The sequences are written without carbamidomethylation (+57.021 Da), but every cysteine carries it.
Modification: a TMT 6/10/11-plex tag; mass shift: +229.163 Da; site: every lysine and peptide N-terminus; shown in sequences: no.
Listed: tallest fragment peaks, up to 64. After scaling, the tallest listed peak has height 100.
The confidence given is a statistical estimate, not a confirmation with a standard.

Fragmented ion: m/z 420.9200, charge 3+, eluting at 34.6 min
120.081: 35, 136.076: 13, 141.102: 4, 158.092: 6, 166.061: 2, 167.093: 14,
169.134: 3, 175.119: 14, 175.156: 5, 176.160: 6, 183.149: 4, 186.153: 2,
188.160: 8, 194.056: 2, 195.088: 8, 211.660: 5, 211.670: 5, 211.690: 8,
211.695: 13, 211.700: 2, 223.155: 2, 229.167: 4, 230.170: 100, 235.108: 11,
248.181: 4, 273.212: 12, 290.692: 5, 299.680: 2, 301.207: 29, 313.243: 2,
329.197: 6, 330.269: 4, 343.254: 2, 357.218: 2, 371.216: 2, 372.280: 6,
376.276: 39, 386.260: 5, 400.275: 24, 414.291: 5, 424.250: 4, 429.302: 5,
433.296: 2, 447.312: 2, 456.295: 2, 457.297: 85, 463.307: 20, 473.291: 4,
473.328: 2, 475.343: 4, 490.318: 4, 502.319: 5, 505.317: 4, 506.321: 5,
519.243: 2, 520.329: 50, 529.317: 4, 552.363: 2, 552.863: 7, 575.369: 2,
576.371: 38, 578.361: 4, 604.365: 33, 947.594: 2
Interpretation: AVGFHGSK (99%)
Chemical formula: C52[13C]8H95N13[15N]2O14
Calculated monoisotopic mass: 1259.7392 Da
Error: -0.8 ppm
Matched intensity: 72%
Bond coverage: 7 of 7
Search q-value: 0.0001
From protein: U5 small nuclear ribonucleoprotein TSSC4 (Tssc4, Q9JHE7)
Location: 285-292
Order not shown by the fragments: none
Fragment ions: 376.28 y1; 463.31 y2; 520.33 y3; 329.20 y4++; 301.21 b1; 400.28 b2; 457.30 b3; 604.37 b4; 371.22 b5++; 223.16 y2-H2O++; 502.32 y3-H2O; 273.21 a1; 372.28 a2; 429.30 a3; 576.37 a4; 167.09 internal-HG-CO; 195.09 internal-HG; 120.08 immonium F; 230.17 cleaved tag

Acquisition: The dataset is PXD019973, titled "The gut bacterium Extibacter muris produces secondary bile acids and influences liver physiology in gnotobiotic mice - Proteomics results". Taxonomy: Mus musculus. Conditions of this sample: material: liver. Enzyme used for proteolysis: trypsin. Tandem mass spectra were obtained on Q Exactive HF.